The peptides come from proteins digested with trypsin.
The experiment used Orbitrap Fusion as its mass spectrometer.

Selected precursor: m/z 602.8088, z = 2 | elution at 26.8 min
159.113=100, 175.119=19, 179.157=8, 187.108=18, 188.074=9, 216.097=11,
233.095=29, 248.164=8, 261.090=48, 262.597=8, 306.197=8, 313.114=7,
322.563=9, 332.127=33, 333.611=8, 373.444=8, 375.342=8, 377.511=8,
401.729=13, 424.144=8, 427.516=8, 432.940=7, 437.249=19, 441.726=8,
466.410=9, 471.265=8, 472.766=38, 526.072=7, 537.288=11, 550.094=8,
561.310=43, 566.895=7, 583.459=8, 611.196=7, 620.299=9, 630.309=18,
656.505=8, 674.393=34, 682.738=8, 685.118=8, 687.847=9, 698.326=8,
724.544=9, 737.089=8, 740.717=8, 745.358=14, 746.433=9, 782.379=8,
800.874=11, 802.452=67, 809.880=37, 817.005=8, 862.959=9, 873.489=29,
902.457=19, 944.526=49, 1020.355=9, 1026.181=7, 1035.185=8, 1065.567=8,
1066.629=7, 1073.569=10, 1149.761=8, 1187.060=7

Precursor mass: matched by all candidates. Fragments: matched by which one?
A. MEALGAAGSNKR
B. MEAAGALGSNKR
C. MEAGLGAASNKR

MEAAGALGSNKR, listed as B. How many b and y ions does each candidate match? 10 for A, 13 for B and 9 for C.

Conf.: 0.99
Fragment ions: 802.452: y8, 944.526: y10, 261.090: b2, 561.310: y5, 472.766: y10²⁺, 674.393: y6, 332.127: b3, 233.095: a2, 873.489: y9, 175.119: y1, 437.249: y9²⁺, 401.729: y8²⁺, 537.288: y11²⁺, 1073.569: y11